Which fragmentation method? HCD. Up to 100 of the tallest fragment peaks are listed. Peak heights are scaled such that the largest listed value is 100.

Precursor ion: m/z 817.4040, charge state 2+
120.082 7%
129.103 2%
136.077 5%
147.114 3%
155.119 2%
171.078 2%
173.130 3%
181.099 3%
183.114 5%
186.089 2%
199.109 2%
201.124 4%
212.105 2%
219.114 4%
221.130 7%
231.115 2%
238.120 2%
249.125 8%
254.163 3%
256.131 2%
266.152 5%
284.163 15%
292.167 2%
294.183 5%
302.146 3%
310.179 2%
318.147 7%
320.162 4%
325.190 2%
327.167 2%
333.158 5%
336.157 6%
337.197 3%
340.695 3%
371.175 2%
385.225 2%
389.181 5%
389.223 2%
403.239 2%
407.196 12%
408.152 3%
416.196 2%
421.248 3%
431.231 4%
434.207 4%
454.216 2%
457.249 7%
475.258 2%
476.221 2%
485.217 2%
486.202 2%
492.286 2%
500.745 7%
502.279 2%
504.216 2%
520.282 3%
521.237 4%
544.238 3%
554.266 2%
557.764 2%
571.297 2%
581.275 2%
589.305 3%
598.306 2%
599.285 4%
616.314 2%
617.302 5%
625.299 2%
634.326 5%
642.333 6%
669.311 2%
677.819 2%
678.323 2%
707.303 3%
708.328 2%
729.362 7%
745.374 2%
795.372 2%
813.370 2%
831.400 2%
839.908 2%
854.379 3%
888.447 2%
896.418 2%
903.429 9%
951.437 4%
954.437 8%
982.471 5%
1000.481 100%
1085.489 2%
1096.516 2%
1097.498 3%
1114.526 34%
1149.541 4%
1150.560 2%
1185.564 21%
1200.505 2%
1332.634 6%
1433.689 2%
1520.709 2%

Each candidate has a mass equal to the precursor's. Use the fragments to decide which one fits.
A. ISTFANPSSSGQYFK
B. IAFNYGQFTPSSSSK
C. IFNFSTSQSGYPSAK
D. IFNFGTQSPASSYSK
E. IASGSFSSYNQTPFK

Final answer: A, ISTFANPSSSGQYFK.

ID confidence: 99%
Ions assigned: immonium F (120.082), y1-H2O+ (129.103), immonium Y (136.077), y1+ (147.114), a2+ (173.130), b2-H2O+ (183.114), internal AN (186.089), b2+ (201.124), internal NP (212.105), internal FA (219.114), internal TF-CO (221.130), internal TF-H2O (231.115), internal TF (249.125), b3-H2O+ (284.163), y2+ (294.183), internal STF-H2O (318.147), internal TFA (320.162), internal FAN (333.158), internal STF (336.157), internal STFA (407.196), b4-H2O+ (431.231), internal TFAN (434.207), y3+ (457.249), a5+ (492.286), y9++ (500.745), b5+ (520.282), internal PSSSGQ (544.238), y10++ (557.764), b6-H2O+ (616.314), b6-NH3+ (617.302), y5-NH3+ (625.299), b6+ (634.326), y5+ (642.333), y6+ (729.362), y8+ (903.429), y9-H2O+ (982.471), y9+ (1000.481), y10-H2O+ (1096.516), y10-NH3+ (1097.498), y10+ (1114.526), y11+ (1185.564), y12+ (1332.634), y13+ (1433.689), y14+ (1520.709)